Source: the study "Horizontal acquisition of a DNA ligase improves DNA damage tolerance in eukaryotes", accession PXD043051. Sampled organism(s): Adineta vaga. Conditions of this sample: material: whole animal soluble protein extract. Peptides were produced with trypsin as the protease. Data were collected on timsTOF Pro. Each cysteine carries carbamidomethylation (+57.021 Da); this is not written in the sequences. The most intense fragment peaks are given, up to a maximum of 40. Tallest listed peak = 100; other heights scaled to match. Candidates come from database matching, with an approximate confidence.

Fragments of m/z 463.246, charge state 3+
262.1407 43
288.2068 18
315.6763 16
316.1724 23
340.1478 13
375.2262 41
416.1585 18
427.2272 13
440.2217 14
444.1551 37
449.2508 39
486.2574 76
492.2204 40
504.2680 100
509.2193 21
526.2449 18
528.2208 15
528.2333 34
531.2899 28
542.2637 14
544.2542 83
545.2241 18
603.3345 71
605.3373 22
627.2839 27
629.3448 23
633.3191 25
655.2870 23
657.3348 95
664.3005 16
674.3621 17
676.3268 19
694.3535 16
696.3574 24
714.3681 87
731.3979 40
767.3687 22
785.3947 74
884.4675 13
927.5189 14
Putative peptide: KHDYLQVEIDK (confidence 0.50); KHDYIQVEIDK (confidence 0.50)
Marked peaks, assuming the first: 262.1407 y2; 375.2262 y3; 416.1585 internal-HDY; 486.2574 y4-18; 504.2680 y4; 526.2449 b4-18; 544.2542 b4; 603.3345 y5; 629.3448 a5; 657.3348 b5; 714.3681 y6-17; 731.3979 y6; 785.3947 b6; 884.4675 b7